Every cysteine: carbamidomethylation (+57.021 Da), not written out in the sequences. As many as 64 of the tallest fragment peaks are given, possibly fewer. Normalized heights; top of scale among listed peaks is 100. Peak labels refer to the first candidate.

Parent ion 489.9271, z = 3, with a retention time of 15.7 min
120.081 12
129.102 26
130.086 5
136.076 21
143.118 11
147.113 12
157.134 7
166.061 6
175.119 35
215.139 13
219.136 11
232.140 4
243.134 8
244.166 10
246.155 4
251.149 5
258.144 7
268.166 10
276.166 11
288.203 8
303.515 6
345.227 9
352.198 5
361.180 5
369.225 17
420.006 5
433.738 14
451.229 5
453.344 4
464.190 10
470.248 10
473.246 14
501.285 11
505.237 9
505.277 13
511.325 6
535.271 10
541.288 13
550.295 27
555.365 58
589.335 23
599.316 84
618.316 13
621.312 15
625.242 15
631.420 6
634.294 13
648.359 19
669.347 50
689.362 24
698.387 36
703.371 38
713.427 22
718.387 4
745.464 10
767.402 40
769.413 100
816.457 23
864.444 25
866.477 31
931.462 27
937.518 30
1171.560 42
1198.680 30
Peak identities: y13^2 (599.32); y5 (555.37); b9 (669.35); y1 (175.12); b7 (541.29); b6 (470.25); y3 (345.23); y2 (232.14)
Suggested sequence: RGGAAGAGAEDPLLGR, 99%
Mods: none; Chemical formula: C60H102N22O21; Error: +0.3 ppm; Intensity explained: 22%; Bonds covered: 8 of 15; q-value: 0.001; Protein's organism: Chlamydomonas reinhardtii

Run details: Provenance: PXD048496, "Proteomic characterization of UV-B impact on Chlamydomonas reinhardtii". Material from Chlamydomonas reinhardtii was analysed. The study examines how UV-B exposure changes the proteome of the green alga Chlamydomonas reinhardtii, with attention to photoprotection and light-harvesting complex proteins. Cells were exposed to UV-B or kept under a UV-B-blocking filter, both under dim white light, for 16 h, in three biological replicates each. Proteolysis: trypsin. Mass spectrometer: Q Exactive HF.